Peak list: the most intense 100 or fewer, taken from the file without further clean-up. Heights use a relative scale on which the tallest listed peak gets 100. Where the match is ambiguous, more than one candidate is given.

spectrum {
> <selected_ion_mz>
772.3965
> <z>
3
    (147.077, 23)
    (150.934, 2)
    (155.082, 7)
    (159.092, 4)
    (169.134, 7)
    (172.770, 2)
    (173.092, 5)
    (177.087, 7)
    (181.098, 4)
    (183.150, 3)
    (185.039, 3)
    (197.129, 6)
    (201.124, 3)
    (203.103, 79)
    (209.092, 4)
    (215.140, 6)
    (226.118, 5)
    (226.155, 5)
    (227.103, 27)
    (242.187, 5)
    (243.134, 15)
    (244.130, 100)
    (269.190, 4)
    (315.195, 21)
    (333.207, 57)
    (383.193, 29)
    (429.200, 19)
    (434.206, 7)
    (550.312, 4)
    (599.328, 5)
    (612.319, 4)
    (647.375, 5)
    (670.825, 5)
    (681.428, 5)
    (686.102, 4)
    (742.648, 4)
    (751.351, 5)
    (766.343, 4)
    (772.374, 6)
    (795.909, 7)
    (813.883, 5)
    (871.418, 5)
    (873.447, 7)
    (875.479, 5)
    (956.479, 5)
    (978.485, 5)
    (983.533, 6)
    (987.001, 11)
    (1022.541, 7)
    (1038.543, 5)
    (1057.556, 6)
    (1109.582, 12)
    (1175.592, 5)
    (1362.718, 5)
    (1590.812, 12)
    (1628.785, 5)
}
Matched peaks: 147.077 -> y1, 244.130 -> y2, 599.328 -> b5, 875.479 -> b7, 1038.543 -> b8, 1109.582 -> b9, 1362.718 -> b12, 1590.812 -> b14, 795.909 -> b14++, 987.001 -> b18++, 226.118 -> y2-H2O, 227.103 -> y2-NH3, 978.485 -> b18-NH3++, 383.193 -> internal-PGLD
ID: RKGEQIYYAGPVNNPGLDVPQ (90%)
Explained intensity: 40%
Cleavages seen: 9 of 20
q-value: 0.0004
Precursor neutral mass: 2314.168 Da
Residues the ladder does not order: R1-Q5, I6-Y7, G10-V12, P15-D18

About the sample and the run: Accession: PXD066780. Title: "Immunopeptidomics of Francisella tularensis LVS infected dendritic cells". Undigested sample; no protease applied. The peptides were measured on Q Exactive.